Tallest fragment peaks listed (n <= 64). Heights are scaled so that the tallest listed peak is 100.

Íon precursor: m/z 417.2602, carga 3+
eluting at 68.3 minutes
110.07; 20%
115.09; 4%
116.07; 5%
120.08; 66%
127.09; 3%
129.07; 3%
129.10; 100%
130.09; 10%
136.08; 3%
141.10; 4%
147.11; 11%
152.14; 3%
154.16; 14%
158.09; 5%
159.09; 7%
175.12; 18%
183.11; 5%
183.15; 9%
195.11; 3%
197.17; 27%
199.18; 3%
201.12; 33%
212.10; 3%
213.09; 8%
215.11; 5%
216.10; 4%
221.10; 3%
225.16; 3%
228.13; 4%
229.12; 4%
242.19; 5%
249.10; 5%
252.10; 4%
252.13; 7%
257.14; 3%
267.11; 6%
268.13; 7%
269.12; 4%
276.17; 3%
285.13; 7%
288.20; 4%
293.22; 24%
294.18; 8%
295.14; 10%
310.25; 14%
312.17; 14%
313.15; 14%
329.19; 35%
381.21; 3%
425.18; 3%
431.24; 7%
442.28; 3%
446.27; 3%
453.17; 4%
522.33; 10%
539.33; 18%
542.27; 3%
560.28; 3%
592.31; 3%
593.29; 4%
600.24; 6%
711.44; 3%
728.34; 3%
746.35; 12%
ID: LKVQLEPIPGR (0.99)
Modifications: none
Molecular formula: C57H100N16O15
Mass error: +2.7 ppm
Bonds covered: 5 of 10
Residues the ladder does not order: L1-K2, V3-E6, P9-G10
Assigned peaks:
110.07; 20% none
115.09; 4% none
116.07; 5% none
120.08; 66% none
127.09; 3% none
129.07; 3% none
129.10; 100% none
130.09; 10% none
136.08; 3% none
141.10; 4% none
147.11; 11% none
152.14; 3% none
154.16; 14% none
158.09; 5% y1-NH3
159.09; 7% none
175.12; 18% y1
183.11; 5% none
183.15; 9% none
195.11; 3% none
197.17; 27% none
199.18; 3% none
201.12; 33% none
212.10; 3% none
213.09; 8% none
215.11; 5% y2-NH3
216.10; 4% none
221.10; 3% none
225.16; 3% b2-NH3
228.13; 4% none
229.12; 4% none
242.19; 5% b2
249.10; 5% none
252.10; 4% none
252.13; 7% none
257.14; 3% none
267.11; 6% none
268.13; 7% none
269.12; 4% none
276.17; 3% none
285.13; 7% none
288.20; 4% none
293.22; 24% none
294.18; 8% none
295.14; 10% none
310.25; 14% none
312.17; 14% y3-NH3
313.15; 14% none
329.19; 35% y3
381.21; 3% none
425.18; 3% none
431.24; 7% none
442.28; 3% y4
446.27; 3% none
453.17; 4% none
522.33; 10% none
539.33; 18% y5
542.27; 3% none
560.28; 3% none
592.31; 3% none
593.29; 4% none
600.24; 6% none
711.44; 3% b6
728.34; 3% none
746.35; 12% none

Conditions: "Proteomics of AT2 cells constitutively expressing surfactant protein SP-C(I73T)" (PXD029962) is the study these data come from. The sample under study is from Mus musculus. Conditions of this sample: strain: C57BL/6J; material: isolated lung alveolar type 2 cells; genotype: wild type (WT/CreERT). Digestion was done with trypsin. Spectra were recorded on Q Exactive HF using HCD fragmentation.